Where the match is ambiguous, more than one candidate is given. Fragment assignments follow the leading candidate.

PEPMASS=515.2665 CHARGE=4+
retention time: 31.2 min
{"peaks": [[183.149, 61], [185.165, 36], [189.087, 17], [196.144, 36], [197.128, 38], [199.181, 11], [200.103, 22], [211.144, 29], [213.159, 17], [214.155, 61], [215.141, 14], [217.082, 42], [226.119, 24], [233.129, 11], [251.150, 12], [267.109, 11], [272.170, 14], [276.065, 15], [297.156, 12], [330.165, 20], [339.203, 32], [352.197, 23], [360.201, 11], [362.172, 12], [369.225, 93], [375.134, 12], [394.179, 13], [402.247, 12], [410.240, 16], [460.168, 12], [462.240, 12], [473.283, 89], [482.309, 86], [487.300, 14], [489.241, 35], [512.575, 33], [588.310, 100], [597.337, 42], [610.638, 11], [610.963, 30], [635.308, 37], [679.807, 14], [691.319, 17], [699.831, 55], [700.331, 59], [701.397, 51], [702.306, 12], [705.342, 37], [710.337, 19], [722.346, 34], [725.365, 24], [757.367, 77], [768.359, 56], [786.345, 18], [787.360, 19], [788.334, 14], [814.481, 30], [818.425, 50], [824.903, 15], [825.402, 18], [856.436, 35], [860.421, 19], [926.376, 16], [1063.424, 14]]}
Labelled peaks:
183.149  a2
211.144  b2
339.203  b3
402.247  y3
410.240  b4
473.283  y4
512.575  y12+++
588.310  y5
635.308  y10++
691.319  y11-NH3++
699.831  y11++
700.331  y11++ 13C
725.365  y6
768.359  y12++
824.903  y13++
825.402  y13++ 13C
860.421  y14++
Peptide call: (+26)-LAQALHEMREQHDAQVR
Estimated confidence: moderate
Precursor neutral mass: 2057.037 Da

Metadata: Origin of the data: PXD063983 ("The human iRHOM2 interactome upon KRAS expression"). Derived from Homo sapiens. Conditions of this sample: material: cells (anti-HA immunoprecipitate); genotype: HA-iRhom2 wild type; treatment: GFP control; medium: DMEM high glucose with 10% FBS; extract: anti-HA pull-down, on-bead tryptic digest. Digested with trypsin. Instrument and fragmentation method: Q Exactive, HCD.